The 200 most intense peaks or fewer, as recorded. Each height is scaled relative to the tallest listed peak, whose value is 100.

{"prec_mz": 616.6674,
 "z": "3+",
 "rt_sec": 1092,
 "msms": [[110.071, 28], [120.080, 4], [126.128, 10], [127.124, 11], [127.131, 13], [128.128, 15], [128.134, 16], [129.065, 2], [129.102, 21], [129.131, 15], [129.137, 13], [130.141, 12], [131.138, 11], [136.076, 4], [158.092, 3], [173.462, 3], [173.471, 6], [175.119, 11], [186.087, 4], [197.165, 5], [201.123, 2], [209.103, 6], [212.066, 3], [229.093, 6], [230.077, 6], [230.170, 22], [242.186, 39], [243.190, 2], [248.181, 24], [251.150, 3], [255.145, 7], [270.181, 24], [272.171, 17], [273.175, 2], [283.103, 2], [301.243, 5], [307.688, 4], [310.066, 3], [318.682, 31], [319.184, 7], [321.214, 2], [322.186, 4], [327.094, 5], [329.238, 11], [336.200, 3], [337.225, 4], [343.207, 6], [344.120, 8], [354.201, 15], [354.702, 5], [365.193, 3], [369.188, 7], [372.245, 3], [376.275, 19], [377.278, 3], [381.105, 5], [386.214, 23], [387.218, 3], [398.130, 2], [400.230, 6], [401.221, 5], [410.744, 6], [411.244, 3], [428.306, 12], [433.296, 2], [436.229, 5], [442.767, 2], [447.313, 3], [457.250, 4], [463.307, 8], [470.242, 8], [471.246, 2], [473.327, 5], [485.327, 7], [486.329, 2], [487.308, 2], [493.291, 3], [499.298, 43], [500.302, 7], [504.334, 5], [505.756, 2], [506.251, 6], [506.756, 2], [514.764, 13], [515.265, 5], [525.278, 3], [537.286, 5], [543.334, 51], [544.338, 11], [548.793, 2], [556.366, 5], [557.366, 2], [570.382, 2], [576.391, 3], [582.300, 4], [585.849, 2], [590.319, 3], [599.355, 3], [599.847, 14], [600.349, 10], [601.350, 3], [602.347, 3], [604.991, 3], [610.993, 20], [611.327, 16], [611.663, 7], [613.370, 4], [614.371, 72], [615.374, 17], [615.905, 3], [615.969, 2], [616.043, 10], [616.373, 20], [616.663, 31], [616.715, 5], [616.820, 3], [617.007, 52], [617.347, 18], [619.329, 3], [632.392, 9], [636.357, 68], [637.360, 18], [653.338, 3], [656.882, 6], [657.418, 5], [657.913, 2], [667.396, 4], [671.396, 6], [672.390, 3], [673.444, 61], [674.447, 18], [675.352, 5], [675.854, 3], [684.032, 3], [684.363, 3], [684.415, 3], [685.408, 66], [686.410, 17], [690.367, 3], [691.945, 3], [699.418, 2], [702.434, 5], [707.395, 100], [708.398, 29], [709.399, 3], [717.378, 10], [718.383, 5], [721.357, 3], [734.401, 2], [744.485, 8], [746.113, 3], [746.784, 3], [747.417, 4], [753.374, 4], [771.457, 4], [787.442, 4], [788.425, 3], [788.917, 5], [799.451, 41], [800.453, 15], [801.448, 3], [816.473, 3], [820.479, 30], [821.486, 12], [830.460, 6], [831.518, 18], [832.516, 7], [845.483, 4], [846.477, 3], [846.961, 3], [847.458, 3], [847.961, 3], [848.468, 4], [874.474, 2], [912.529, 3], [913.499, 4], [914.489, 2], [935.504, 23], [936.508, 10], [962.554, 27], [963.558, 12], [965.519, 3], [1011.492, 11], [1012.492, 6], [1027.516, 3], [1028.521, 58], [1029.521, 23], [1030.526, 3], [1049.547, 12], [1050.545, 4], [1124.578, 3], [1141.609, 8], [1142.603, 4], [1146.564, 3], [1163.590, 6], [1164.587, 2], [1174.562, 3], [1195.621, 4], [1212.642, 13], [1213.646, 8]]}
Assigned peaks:
m/z 175.119: y1
m/z 272.171: y2
m/z 386.214: y3
m/z 499.298: y4
m/z 636.357: y5
m/z 318.682: y5(2+)
m/z 707.395: y6
m/z 354.201: y6(2+)
m/z 820.479: y7
m/z 410.744: y7(2+)
m/z 935.504: y8
m/z 1049.547: y9
m/z 525.278: y9(2+)
m/z 1163.590: y10
m/z 582.300: y10(2+)
m/z 653.338: y12(2+)
m/z 329.238: b1
m/z 428.306: b2
m/z 543.334: b3
m/z 614.371: b4
m/z 685.408: b5
m/z 799.451: b6
m/z 913.499: b7
m/z 1028.521: b8
m/z 1141.609: b9
m/z 1212.642: b10
m/z 675.352: b11(2+)
m/z 788.917: b13(2+)
m/z 158.092: y1-NH3
m/z 255.145: y2-NH3
m/z 369.188: y3-NH3
m/z 619.329: y5-NH3
m/z 690.367: y6-NH3
m/z 1146.564: y10-NH3
m/z 667.396: b5-H2O
m/z 1011.492: b8-NH3
m/z 1124.578: b9-NH3
m/z 1195.621: b10-NH3
m/z 301.243: a1
m/z 771.457: a6
m/z 610.993: precursor-NH3(3+)
m/z 186.087: internal AN
m/z 209.103: internal AH
m/z 229.093: internal NN
m/z 230.077: internal ND
m/z 251.150: internal HL
m/z 322.186: internal IAH
m/z 344.120: internal NND
m/z 365.193: internal HLN
m/z 436.229: internal AHLN
m/z 110.071: imm H
m/z 230.170: cleaved tag
m/z 126.128: tag reporter
m/z 127.124: tag reporter
m/z 127.131: tag reporter
m/z 128.128: tag reporter
m/z 128.134: tag reporter
m/z 129.131: tag reporter
m/z 129.137: tag reporter
m/z 130.141: tag reporter
m/z 131.138: tag reporter
m/z 273.175: y2 iso1
m/z 319.184: y5(2+) iso1
m/z 354.702: y6(2+) iso1
m/z 387.218: y3 iso1
m/z 411.244: y7(2+) iso1
m/z 500.302: y4 iso1
m/z 544.338: b3 iso1
m/z 611.327: precursor-NH3(3+) iso1
m/z 611.663: precursor-NH3(3+) iso2
m/z 615.374: b4 iso1
m/z 637.360: y5 iso1
m/z 675.854: b11(2+) iso1
m/z 686.410: b5 iso1
m/z 708.398: y6 iso1
m/z 709.399: y6 iso2
m/z 800.453: b6 iso1
m/z 821.486: y7 iso1
m/z 936.508: y8 iso1
m/z 1012.492: b8-NH3 iso1
m/z 1029.521: b8 iso1
m/z 1030.526: b8 iso2
m/z 1050.545: y9 iso1
m/z 1142.603: b9 iso1
m/z 1164.587: y10 iso1
m/z 1213.646: b10 iso1
Call: (tmt)-VVDAANNDIAHLNPR (99%)
Calculated monoisotopic mass: 1846.9852 Da
Precursor error: -2.6 ppm
Intensity explained: 61%
Bond coverage: 14 of 14
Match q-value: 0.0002
Protein match: Putative leucine-rich protein (CTHT_0044910, G0S984)
Protein's organism: Chaetomium thermophilum
Neutral mass: 1846.980 Da

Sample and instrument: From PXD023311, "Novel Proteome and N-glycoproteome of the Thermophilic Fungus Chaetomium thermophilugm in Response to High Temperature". Source organism: Thermochaetoides thermophila. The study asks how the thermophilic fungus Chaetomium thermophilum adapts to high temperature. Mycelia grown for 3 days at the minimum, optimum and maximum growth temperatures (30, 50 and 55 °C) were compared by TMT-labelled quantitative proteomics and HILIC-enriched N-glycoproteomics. Experimental condition: strain: CGMCC 3.17990; material: mycelium; medium: CCM medium; time: 3 days growth; temperature: 30, 50 and 55 °C mixed in one TMT set; fraction: 15. The peptides result from digestion with trypsin. Data were collected with HCD fragmentation on Q Exactive Plus.